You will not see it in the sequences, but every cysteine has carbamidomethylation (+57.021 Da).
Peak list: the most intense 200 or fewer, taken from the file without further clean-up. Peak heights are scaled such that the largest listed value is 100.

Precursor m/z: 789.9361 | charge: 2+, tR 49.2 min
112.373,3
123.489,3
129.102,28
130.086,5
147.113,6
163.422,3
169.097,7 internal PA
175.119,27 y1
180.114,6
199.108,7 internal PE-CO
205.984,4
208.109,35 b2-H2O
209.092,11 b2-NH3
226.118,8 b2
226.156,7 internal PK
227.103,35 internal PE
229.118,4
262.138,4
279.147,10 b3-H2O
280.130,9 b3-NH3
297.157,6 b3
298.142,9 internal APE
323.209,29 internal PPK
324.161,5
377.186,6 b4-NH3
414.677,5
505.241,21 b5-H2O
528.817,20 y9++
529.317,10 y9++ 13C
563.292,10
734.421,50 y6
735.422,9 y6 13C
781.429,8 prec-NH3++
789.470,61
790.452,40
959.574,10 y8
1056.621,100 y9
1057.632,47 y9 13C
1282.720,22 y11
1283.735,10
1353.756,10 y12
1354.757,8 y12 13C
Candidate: QPAPEPPKPYSLVR
How sure: fairly confident
PTMs: none
Chemical formula: C73H115N19O20
Monoisotopic mass: 1577.8566 Da
Precursor error: +0.7 ppm
Protein: Serine/arginine repetitive matrix protein 2 (SRRM2, Q9UQ35)
Protein positions: 162-175
Organism: Homo sapiens
Precursor neutral mass: 1577.858 Da
Order not fixed by the main ion series: Q1-P2, P4-E5, P7-K8, P9-V13

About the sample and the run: Sample: Homo sapiens. For digestion, trypsin was used. Tandem mass spectra were obtained by HCD.